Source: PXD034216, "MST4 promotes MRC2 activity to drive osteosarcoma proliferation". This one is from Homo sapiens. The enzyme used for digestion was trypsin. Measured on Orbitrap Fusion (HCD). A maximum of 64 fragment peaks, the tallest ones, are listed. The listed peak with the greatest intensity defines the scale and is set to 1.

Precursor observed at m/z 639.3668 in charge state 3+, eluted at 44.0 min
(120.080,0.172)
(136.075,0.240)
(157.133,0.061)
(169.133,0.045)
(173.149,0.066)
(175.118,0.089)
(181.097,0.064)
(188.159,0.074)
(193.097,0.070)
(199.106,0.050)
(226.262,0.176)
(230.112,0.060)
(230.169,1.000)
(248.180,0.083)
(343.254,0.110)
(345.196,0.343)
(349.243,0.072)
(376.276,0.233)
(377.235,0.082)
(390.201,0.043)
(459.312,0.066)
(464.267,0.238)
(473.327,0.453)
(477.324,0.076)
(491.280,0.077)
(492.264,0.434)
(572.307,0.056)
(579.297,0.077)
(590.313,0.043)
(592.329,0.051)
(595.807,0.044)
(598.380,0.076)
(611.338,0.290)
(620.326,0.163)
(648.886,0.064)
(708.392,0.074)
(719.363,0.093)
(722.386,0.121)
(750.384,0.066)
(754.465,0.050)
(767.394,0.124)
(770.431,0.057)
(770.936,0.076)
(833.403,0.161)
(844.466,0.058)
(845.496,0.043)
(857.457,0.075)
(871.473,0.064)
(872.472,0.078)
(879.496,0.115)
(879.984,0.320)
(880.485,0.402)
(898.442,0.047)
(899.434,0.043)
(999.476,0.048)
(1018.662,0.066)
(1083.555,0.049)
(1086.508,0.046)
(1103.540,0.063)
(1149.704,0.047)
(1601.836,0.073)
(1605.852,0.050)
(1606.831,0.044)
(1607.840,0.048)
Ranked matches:
1. (+229.16)-FNEFMTSK(+229.16)PK(+229.16) [near certain, 99%]
Molecular formula: C80[13C]12H145N16[15N]3O22S | Error: -3.1 ppm | Bond coverage: 9 of 9 | Protein match: Formin-binding protein 1 (FNBP1, Q96RU3) | Location: 371-380 | Species: Homo sapiens | Precursor neutral mass: 1915.079 Da | Stretches of unproven order: none
Ions assigned: 120.080 immonium F; 230.169 tag ion; 349.243 a1; 376.276 y1; 377.235 b1; 459.312 y4²⁺; 473.327 y2; 491.280 b2; 592.329 a3; 620.326 b3; 648.886 y7²⁺; 722.386 b8²⁺; 767.394 b4; 770.431 y9²⁺; 770.936 y9²⁺+i; 999.476 b6; 1018.662 y5; 1086.508 b7; 1149.704 y6